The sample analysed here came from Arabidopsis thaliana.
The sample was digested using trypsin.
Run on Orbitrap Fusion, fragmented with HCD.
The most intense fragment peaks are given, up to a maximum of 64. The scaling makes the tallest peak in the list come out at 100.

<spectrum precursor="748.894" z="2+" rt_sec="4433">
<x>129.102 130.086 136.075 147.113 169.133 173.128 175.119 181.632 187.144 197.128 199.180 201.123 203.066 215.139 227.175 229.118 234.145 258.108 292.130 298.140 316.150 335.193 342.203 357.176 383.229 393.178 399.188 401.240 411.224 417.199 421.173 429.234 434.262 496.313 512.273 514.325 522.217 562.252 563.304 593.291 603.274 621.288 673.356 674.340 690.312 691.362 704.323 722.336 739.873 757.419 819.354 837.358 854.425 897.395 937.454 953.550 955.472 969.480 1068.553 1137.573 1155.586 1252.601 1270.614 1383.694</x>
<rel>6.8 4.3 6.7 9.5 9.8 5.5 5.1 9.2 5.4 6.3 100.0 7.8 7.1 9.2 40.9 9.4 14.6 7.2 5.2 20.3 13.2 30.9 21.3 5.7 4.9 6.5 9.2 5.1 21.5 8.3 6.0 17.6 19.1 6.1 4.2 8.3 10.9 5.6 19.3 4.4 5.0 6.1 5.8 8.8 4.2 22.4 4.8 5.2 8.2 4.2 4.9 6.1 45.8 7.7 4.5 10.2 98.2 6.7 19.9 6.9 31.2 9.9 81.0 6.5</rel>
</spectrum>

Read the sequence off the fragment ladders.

The precursor's neutral mass is 1495.773 Da, given m/z 748.894 and charge 2+.

From a start of water plus a proton (19.018), the y ions read from the C-terminal end:
y1 147.113: +128.095 = K
y2 234.145: +87.032 = S
y3 335.193: +101.048 = T
y4 434.262: +99.069 = V
y5 563.304: +129.042 = E
y6 691.362: +128.058 = Q
y7 854.425: +163.063 = Y
y8 955.472: +101.047 = T
y9 1068.553: +113.081 = L/I
y10 1155.586: +87.033 = S
y11 1270.614: +115.028 = D
y12 1383.694: +113.080 = L/I
What remains between the final y ion and the whole peptide (MH+)? 113.09 = L/I

b ions read from the N-terminal end; the starting point is a proton (1.007):
b2 227.175: +226.168 = tentatively L/I + L/I
b3 342.203: +115.028 = D
b4 429.234: +87.031 = S

The sequence assigned to this spectrum is LLDSLTYQEVTSK, and its computed mass is 1495.777 Da. The masses do not tell L from I, so that choice is not read from the ladders.

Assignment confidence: 0.99
Annotated peaks: y1-18 129.102, y1-17 130.086, Y immonium 136.075, y1 147.113, int SL-28 173.128, int LT-28 187.144, int LT-18 197.128, a2 199.180, int SL 201.123, int DS 203.066, int LT 215.139, b2 227.175, int LD 229.118, y2 234.145, int QE 258.108, int YQ 292.130, int LDS-18 298.140, int LDS 316.150, y3 335.193, b3 342.203, int QEV 357.176, int TYQ 393.178, a4 401.240, b4-18 411.224, int DSLT 417.199, int YQE 421.173, b4 429.234, y4 434.262, int TYQE 522.217, y5 563.304, y6-18 673.356, y6-17 674.340, y6 691.362, y7 854.425, y8-18 937.454, y8 955.472, y9 1068.553, y10-18 1137.573, y10 1155.586, y11-18 1252.601, y11 1270.614, y12 1383.694